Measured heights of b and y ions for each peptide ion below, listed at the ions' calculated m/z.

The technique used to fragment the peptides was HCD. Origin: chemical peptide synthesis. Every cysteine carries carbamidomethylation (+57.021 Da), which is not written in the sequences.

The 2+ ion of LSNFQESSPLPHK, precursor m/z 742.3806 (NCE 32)
147.113 90 y1
201.123 70 b2
284.172 120 y2
315.166 230 b3
381.224 999 y3
462.235 100 b4
585.301 70 y10++
590.293 60 b5
591.361 280 y5
642.323 60 y11++
678.393 130 y6
685.839 40 y12++
719.336 30 b6
765.425 370 y7
894.468 480 y8
1022.527 280 y9
1169.595 210 y10
1283.638 90 y11
1370.670 50 y12

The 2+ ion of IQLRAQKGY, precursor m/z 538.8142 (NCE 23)
182.081 410 y1
239.103 300 y2
242.150 480 b2
367.198 290 y3
419.767 999 b7++
448.277 849 b8++
482.272 480 y8++
566.293 90 y5
710.431 629 b6
722.394 120 y6
835.478 599 y7
838.526 410 b7
963.537 130 y8

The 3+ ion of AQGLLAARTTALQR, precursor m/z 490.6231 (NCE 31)
175.119 30 y1
200.103 80 b2
257.124 40 b3
458.770 40 y8++
487.299 10 y4
494.288 140 y9++
550.830 200 y10++
607.372 70 y11++
635.883 999 y12++
689.394 20 y6
699.912 30 y13++

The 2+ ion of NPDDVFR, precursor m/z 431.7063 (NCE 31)
175.119 400 y1
212.103 50 b2
322.187 999 y2
374.685 440 y6++
421.256 380 y3
536.283 509 y4
651.310 789 y5
748.362 130 y6

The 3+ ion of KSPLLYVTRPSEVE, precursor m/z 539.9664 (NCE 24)
148.060 509 y1
216.134 20 b2
247.129 110 y2
351.713 30 b6++
401.247 20 b7++
426.271 30 b4
451.771 10 b8++
458.740 10 y8++
529.821 130 b9++
539.355 110 b5
540.272 60 y9++
560.256 50 y5
621.864 20 b11++
686.385 839 b12++
702.419 120 b6
716.357 20 y6
735.919 999 b13++
801.487 20 b7
817.405 110 y7
916.473 40 y8

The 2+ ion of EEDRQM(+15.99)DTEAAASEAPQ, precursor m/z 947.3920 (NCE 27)
147.076 60 y1
244.129 999 y2
315.166 130 y3
531.241 20 y5
611.238 40 b10++
646.757 60 b11++
682.275 50 b12++
725.791 20 b13++
790.312 20 b14++
825.831 20 b15++
920.341 20 b7
1150.432 30 b9
1221.469 30 b10
1292.506 60 b11
1363.543 70 b12
1364.563 20 y13
1450.575 20 b13
1579.618 80 b14
1650.655 280 b15

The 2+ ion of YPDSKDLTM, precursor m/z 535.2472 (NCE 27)
150.058 140 y1
251.106 100 y2
261.123 80 b2
376.150 20 b3
410.198 10 b7++
453.715 999 y8++
460.722 70 b8++
607.312 20 y5
694.344 80 y6
706.304 20 b6
809.371 240 y7
819.388 70 b7
906.424 250 y8
920.436 80 b8

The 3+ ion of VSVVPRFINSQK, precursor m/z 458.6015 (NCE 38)
147.113 370 y1
187.108 999 b2
275.171 50 y2
286.176 80 b3
362.203 120 y3
476.246 80 y4
495.280 340 y8++
544.814 170 y9++
589.330 20 y5
594.348 90 y10++
637.864 210 y11++
736.399 50 y6
892.500 30 y7
989.553 639 y8
1088.621 120 y9

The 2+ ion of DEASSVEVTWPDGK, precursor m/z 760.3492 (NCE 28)
147.113 20 y1
204.134 130 y2
245.077 549 b2
316.114 270 b3
319.161 50 y3
403.146 80 b4
416.214 999 y4
490.178 10 b5
589.246 40 b6
602.293 250 y5
703.341 280 y6
718.289 40 b7
802.409 190 y7
817.357 20 b8
918.405 10 b9
931.452 430 y8
1030.520 170 y9
1117.552 220 y10
1204.584 230 y11
1275.622 110 y12

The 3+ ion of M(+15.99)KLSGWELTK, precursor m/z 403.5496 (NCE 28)
147.113 559 y1
181.126 20 y3++
245.647 10 y4++
248.160 599 y2
276.138 100 b2
338.687 50 y5++
360.181 70 b6++
361.245 649 y3
367.198 20 y6++
389.222 100 b3
424.702 20 b7++
476.254 60 b4
490.287 999 y4
531.303 70 y9++
533.275 200 b5
676.366 160 y5
719.354 160 b6
733.388 100 y6
820.420 60 y7
848.397 60 b7
933.504 20 y8

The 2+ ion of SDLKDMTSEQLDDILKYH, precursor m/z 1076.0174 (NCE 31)
156.077 999 y1
203.066 60 b2
316.150 130 b3
319.140 959 y2
444.245 80 b4
447.235 509 y3
559.272 569 b5
560.319 240 y4
673.403 220 y5
690.313 300 b6
739.819 80 b13++
788.430 200 y6
791.360 170 b7
878.392 120 b8
903.457 100 y7
918.446 280 y15++
974.988 500 y16++
998.483 160 b17++
1016.541 180 y8
1135.494 140 b10
1144.600 130 y9
1273.642 120 y10
1360.674 300 y11
1461.722 290 y12
1478.631 160 b13
1592.762 260 y13
1707.789 170 y14

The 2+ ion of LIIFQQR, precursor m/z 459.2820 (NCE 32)
175.119 50 y1
227.175 290 b2
289.656 10 y4++
303.178 30 y2
340.259 20 b3
346.198 20 y5++
431.236 140 y3
578.305 470 y4
691.389 999 y5
804.473 70 y6

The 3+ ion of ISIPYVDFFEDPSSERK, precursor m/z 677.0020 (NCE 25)
201.123 100 b2
314.207 20 b3
352.190 50 y6++
678.807 20 y11++
703.373 100 y6
728.341 30 y12++
809.873 40 y13++
818.400 20 y7
858.399 999 y14++
914.941 80 y15++
947.443 10 y8
958.457 80 y16++
1094.511 10 y9
1241.580 10 y10

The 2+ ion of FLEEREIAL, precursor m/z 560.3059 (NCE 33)
132.102 290 y1
203.139 250 y2
261.160 220 b2
390.202 20 b3
402.698 90 b6++
601.367 80 y5
675.346 40 b5
730.409 220 y6
804.389 310 b6
859.452 999 y7
917.473 180 b7
972.536 210 y8
988.510 150 b8